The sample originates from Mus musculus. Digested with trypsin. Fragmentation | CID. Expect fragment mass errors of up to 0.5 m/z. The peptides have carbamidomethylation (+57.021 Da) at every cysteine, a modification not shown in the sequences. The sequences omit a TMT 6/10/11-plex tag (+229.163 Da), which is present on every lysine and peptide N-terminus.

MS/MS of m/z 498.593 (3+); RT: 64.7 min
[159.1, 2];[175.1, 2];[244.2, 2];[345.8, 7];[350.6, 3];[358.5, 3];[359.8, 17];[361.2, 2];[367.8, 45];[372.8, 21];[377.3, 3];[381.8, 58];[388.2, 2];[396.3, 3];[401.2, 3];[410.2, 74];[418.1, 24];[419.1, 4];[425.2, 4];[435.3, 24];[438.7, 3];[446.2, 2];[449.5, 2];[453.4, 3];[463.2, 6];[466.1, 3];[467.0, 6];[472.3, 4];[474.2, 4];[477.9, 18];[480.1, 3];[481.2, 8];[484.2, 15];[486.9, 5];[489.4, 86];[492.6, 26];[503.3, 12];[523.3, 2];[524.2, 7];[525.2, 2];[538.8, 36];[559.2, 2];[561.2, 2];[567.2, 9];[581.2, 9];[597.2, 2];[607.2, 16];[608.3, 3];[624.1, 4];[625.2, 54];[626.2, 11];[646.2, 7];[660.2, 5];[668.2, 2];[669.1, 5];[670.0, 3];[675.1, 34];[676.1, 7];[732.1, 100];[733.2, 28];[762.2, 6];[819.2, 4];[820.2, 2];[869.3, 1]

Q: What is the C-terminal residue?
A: Arginine, symbol R.

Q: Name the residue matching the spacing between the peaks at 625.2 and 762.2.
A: Observed 137.0, residue mass 137.1, matched to histidine (H).

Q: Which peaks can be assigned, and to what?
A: 175.1 is y1; 418.1 is y3; 489.4 is y4; 675.1 is y5; 732.1 is y6; 869.3 is y7; 435.3 is y7²⁺; 524.2 is b2; 625.2 is b3; 762.2 is b4; 381.8 is b4²⁺; 819.2 is b5; 410.2 is b5²⁺; 503.3 is b6²⁺; 538.8 is b7²⁺; 567.2 is b8²⁺; 660.2 is b9²⁺; 607.2 is b3-H2O; 492.6 is prec-H2O³⁺; 419.1 is y3 13C; 525.2 is b2 13C; 608.3 is b3-H2O 13C; 626.2 is b3 13C; 676.1 is y5 13C; 733.2 is y6 13C; 820.2 is b5 13C

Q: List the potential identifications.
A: FFTHGWAGWR (firm, 99%)

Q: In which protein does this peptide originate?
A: A-kinase anchor protein 12 (Akap12, Q9WTQ5), residues 286 to 295.